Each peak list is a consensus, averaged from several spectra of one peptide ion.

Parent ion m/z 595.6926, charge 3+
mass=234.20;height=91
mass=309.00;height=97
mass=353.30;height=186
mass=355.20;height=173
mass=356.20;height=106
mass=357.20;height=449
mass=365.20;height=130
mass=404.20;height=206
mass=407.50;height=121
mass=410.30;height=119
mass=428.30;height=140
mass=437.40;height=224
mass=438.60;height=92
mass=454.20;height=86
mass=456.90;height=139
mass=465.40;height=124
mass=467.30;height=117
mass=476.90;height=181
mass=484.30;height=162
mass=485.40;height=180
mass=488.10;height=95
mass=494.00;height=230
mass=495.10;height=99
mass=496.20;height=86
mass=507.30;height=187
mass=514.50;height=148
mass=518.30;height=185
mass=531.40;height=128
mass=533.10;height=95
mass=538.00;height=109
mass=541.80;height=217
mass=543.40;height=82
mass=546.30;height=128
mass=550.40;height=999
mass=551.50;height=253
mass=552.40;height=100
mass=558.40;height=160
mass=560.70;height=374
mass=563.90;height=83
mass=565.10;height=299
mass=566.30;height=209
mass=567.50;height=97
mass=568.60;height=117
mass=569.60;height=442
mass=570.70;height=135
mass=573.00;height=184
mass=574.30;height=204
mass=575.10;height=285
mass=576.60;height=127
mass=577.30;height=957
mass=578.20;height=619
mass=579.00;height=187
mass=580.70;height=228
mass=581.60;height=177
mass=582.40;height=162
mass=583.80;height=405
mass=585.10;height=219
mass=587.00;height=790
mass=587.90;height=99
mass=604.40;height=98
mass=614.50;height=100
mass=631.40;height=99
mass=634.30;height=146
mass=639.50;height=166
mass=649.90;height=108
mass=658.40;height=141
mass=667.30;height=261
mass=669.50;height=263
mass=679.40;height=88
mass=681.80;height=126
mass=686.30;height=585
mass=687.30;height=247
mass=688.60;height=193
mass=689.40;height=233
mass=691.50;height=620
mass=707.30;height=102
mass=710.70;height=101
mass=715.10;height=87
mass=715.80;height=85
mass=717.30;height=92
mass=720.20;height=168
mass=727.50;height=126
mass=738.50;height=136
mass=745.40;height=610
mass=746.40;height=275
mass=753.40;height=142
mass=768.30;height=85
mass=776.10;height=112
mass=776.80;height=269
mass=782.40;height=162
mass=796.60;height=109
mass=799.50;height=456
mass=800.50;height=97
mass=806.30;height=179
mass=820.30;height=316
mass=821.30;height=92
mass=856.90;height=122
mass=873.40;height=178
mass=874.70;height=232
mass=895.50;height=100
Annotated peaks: 234.20 -> y2; 404.20 -> y4; 518.30 -> y5; 631.40 -> y6; 745.40 -> y8; 873.40 -> y9; 437.40 -> y9 2+; 494.00 -> y10 2+; 550.40 -> y11 2+; 488.10 -> b4; 686.30 -> b6; 799.50 -> b7; 456.90 -> b8 2+; 691.50 -> b13 2+; 820.30 -> b16 2+; 357.20 -> b3-H2O; 687.30 -> b6 isotope; 746.40 -> y8 isotope; 800.50 -> b7 isotope
Likeliest peptide: FLNLVVLLQGGLNGLSK
Match probability: 0.99
Molecular formula: C83H141N21O22; Monoisotopic mass: 1784.0560 Da; Bonds covered: 10 of 16; Protein: DNA repair/transcription protein mms19 (mms19, Q9UTR1)

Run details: Sample: Schizosaccharomyces pombe. Fragmented using CID. Fragment tolerance: 0.5 m/z.